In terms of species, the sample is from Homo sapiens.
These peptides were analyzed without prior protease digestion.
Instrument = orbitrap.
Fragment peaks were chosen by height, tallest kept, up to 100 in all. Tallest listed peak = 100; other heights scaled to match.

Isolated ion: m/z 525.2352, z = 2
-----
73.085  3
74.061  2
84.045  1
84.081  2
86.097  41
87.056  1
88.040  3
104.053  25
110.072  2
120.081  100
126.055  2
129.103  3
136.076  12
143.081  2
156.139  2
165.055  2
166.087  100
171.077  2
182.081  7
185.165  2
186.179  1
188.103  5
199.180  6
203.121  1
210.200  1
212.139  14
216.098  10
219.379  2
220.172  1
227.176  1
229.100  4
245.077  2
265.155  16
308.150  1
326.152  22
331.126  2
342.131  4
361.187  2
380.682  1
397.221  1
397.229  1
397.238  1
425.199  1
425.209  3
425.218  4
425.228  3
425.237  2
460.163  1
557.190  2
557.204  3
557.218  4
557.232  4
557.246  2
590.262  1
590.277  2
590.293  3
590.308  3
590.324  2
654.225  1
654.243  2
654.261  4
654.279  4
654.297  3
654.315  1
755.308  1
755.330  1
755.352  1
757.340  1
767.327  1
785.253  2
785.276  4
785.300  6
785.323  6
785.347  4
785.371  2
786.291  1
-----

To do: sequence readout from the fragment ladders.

The precursor's neutral mass is 1048.456 Da, given m/z 525.2352 and charge 2+.

Take water plus a proton (19.018) as the start and read the y series from the C-terminus:
y1 166.087: +147.069 = F
y2 265.155: +99.068 = V
y? 590.308: +325.153 = an open gap
Intact peptide (MH+) less the final y ion: 459.16 = an open gap

Start at 1.007 (a proton) and follow the b series from the N-terminus:
b2 216.098: +215.091 = maybe N + T, or Q + S; order not shown
b3 331.126: +115.028 = D
b4 460.163: +129.037 = E
b5 557.218: +97.055 = P
b6 654.279: +97.061 = P
b7 785.323: +131.044 = M
Delta (MH+ - H2O - last b): 246.13 = maybe F + V; order not shown

Sequence with mass gaps: [215.091]DEPPMVF.

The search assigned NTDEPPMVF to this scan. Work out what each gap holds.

NT accounts for the 215.091 gap (calc. 215.091).
The peptide's calculated mass is 1048.454 Da.

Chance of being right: 99%
Peak assignments: 166.09 is y1 | 120.08 is imm(F) | 104.05 is imm(M) | 326.15 is int PPM | 265.16 is y2 | 216.10 is b2 | 785.32 is b7 | 188.10 is a2 | 342.13 is int DEP | 557.22 is b5 | 654.28 is b6 | 229.10 is int PM | 590.31 is y5 | 88.04 is imm(D) | 245.08 is int DE | 74.06 is imm(T) | 331.13 is b3 | 87.06 is a1 | 84.05 is imm(E-H2O) | 460.16 is b4